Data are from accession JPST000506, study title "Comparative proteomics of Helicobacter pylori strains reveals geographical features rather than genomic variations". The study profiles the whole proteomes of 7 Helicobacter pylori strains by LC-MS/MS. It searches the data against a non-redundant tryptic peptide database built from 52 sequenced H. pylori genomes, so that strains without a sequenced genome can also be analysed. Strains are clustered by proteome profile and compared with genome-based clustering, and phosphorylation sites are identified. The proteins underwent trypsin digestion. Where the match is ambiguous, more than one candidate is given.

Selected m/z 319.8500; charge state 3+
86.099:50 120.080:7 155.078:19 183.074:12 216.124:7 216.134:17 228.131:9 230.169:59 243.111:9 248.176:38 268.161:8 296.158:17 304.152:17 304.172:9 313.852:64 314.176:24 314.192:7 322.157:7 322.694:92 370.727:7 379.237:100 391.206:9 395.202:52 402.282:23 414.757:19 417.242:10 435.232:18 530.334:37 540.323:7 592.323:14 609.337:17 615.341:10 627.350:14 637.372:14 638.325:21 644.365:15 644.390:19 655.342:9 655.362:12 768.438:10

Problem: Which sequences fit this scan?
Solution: {"EALNQVRK": "confident, 98%"}

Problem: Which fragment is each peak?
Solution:
| m/z | ion |
|---|---|
| 402.282 | y3 |
| 530.334 | y4 |
| 644.390 | y5 |
| 322.694 | y5++ |
| 379.237 | y6++ |
| 414.757 | y7++ |
| 314.176 | b3 |
| 655.342 | b6 |
| 627.350 | y5-NH3 |
| 370.727 | y6-NH3++ |
| 183.074 | b2-H2O |
| 296.158 | b3-H2O |
| 638.325 | b6-NH3 |
| 313.852 | prec-H2O+++ |
| 243.111 | internal-NQ |
| 86.099 | imm L/I |

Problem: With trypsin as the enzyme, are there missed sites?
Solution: The chain stayed uncut after R7, which makes 1.